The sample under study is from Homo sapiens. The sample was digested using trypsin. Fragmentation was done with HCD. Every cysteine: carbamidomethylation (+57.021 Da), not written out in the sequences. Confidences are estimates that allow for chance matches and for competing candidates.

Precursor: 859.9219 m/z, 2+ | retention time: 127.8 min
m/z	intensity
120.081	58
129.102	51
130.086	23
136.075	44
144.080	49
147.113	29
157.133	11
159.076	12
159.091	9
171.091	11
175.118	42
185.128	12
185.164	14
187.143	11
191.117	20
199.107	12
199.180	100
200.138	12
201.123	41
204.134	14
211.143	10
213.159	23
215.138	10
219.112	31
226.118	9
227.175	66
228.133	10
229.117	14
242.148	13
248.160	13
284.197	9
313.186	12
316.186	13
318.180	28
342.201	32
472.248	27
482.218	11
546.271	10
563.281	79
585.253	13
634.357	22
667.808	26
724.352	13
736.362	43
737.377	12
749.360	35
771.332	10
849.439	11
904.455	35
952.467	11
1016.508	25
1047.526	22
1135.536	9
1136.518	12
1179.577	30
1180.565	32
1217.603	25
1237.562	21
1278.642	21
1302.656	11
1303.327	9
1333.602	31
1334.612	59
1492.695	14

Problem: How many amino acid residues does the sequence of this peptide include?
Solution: A total of 15 residues.

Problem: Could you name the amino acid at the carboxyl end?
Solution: Lysine, symbol K.

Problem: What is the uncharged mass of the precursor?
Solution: Multiplying (m/z − 1.00728) by 2 gives a neutral mass of 1717.829 Da.

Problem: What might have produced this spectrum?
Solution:
- LLGTPTEEQ(+0.98)WPSMTK	85%
- LLGTPTEEQWPSMTK picked at isotope +1	15%

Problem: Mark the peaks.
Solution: 129.102 is y1-H2O, 130.086 is y1-NH3, 147.113 is y1, 159.091 is immonium W, 199.180 is a2, 227.175 is b2, 248.160 is y2, 284.197 is b3, 563.281 is y5, 667.808 is y11++, 749.360 is y6, 952.467 is b9-H2O, 1237.562 is y10, 1334.612 is y11

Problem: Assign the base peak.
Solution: The identity of the m/z 199.180 peak is a2: the first 2 residues (LL), charge 1+, minus CO.

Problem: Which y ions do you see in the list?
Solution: y1, y2, y5, y6, y10 and y11.

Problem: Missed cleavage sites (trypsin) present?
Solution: Zero.